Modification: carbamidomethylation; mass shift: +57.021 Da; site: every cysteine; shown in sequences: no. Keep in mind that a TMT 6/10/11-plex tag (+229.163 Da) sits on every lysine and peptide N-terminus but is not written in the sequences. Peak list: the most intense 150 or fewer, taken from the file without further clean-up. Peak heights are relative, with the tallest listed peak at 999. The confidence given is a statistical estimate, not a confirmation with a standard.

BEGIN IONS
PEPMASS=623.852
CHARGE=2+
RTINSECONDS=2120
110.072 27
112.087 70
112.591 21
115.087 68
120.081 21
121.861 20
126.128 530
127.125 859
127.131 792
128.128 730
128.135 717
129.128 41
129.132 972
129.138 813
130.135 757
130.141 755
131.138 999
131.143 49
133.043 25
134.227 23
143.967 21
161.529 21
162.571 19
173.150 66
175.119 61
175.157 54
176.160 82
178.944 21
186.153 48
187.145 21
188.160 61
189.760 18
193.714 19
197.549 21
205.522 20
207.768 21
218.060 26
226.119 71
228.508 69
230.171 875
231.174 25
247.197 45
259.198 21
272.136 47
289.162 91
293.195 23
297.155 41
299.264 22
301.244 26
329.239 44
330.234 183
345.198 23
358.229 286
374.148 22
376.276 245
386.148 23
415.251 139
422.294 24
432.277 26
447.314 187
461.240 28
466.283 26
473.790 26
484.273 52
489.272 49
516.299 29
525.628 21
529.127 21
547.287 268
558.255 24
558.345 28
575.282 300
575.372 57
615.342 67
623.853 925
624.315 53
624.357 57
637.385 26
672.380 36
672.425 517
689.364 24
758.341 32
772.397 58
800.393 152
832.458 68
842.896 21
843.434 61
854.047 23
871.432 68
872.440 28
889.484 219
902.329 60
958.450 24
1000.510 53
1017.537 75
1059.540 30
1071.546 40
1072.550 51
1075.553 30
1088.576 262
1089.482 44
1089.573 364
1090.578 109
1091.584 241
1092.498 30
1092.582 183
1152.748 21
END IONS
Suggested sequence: QGCPQAK
Confidence: near certain, 99%
Molecular formula: C47[13C]8H93N13[15N]2O15S
Calculated monoisotopic mass: 1245.6905 Da
Backbone bonds with an ion: 6 of 6
Protein: T-complex protein 1 subunit eta (CCT7, P42943)
Taxon: Saccharomyces cerevisiae
Stretches of unproven order: none
Fragment matches:
m/z 131.138: tag reporter
m/z 129.132: tag reporter
m/z 623.853: p^2+
m/z 230.171: tag ion
m/z 127.125: tag reporter
m/z 129.138: tag reporter
m/z 127.131: tag reporter
m/z 130.135: tag reporter
m/z 130.141: tag reporter
m/z 128.128: tag reporter
m/z 128.135: tag reporter
m/z 126.128: tag reporter
m/z 672.425: y(4)
m/z 575.282: b(3)
m/z 358.229: b(1)
m/z 547.287: a(3)
m/z 376.276: y(1)
m/z 889.484: y(6)
m/z 447.314: y(2)
m/z 330.234: a(1)
m/z 800.393: b(5)
m/z 415.251: b(2)
m/z 832.458: y(5)
m/z 871.432: b(6)
m/z 615.342: p-NH3^2+
m/z 843.434: a(6)
m/z 772.397: a(5)
m/z 575.372: y(3)
m/z 624.357: p^2+ isotope
m/z 131.143: tag reporter
m/z 297.155: int PQA
m/z 129.128: tag reporter
m/z 872.440: b(6) isotope
m/z 558.345: y(3)-NH3
m/z 231.174: tag ion isotope
m/z 133.043: C(cam) immonium
m/z 558.255: b(3)-NH3
m/z 386.148: int CPQ

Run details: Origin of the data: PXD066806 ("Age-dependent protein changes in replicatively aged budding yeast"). Derived from Saccharomyces cerevisiae. Conditions of this sample: strain: BY4743 (diploid); material: isolated nuclei. The enzyme used for digestion was trypsin. Instrument: Q Exactive.